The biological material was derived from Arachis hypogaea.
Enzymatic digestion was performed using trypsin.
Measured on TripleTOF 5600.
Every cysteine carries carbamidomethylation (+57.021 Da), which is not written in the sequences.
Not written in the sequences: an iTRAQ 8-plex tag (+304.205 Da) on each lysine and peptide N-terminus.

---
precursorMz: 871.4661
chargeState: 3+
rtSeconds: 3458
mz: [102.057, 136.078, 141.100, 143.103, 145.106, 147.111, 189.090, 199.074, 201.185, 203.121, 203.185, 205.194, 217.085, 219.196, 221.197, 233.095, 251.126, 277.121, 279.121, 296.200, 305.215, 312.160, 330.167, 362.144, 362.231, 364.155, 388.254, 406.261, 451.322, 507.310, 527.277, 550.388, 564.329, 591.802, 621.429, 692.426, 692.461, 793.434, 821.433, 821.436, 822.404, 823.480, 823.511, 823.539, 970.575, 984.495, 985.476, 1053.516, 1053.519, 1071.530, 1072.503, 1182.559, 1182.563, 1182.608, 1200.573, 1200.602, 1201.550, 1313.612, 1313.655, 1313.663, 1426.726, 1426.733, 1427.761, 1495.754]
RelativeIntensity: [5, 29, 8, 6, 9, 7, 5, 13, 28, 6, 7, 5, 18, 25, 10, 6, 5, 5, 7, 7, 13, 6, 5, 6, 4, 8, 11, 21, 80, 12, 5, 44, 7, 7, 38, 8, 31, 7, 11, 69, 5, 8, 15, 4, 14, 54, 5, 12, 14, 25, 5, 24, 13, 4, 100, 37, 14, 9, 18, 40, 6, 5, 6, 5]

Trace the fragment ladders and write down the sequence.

The precursor appears at m/z 871.4661 with charge 3+; its neutral mass is 2611.376 Da.

From the C-terminus, the y series, with water plus one proton (19.018) as its origin:
y1 451.322: +432.304 = K(+304.21)
y2 550.388: +99.066 = V
y3 621.429: +71.041 = A
y4 692.461: +71.032 = A
y5 823.511: +131.050 = M
y6 970.575: +147.064 = F
From the last y ion to the intact peptide (MH+): 1641.81 = unidentified residues

The b series goes from the N-terminus, and its starting value is a proton (1.007):
b1 406.261: +405.254 = T with the terminal +304.21
b2 507.310: +101.049 = T
b3 564.329: +57.019 = G
b5 821.433: +257.104 = possibly A + W, or E + Q
b6 984.495: +163.062 = Y
b7 1071.530: +87.035 = S
b8 1200.573: +129.043 = E
b9 1313.655: +113.082 = L/I
b10 1426.733: +113.078 = L/I

Given the precursor mass, the b ion at 1426.733 and the y ion at 970.575 break bonds that are 216.08 apart: possibly D + T, or E + S

What the steps support is TTG[257.104 Da]YSELL[216.08 Da]FMAAVK; they leave the rest open. L = Leu or Ile.

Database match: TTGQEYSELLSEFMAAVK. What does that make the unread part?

QE weighs 257.101, for the gap of 257.104.
SE weighs 216.075, for the gap of 216.08.
Calculated mass 2611.366 Da; observed 2611.376 Da.

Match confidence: 99%
Explained peaks: 451.32: y1; 550.39: y2; 621.43: y3; 692.46: y4; 823.51: y5; 970.58: y6; 406.26: b1; 507.31: b2; 564.33: b3; 821.43: b5; 984.50: b6; 1071.53: b7; 1200.57: b8; 1313.66: b9; 1426.73: b10; 1053.52: b7-H2O; 1182.56: b8-H2O; 1495.75: b11-H2O; 793.43: a5; 277.12: internal-EF; 330.17: internal-SEL; 364.16: internal-SEF; 102.06: immonium E; 136.08: immonium Y; 305.22: cleaved tag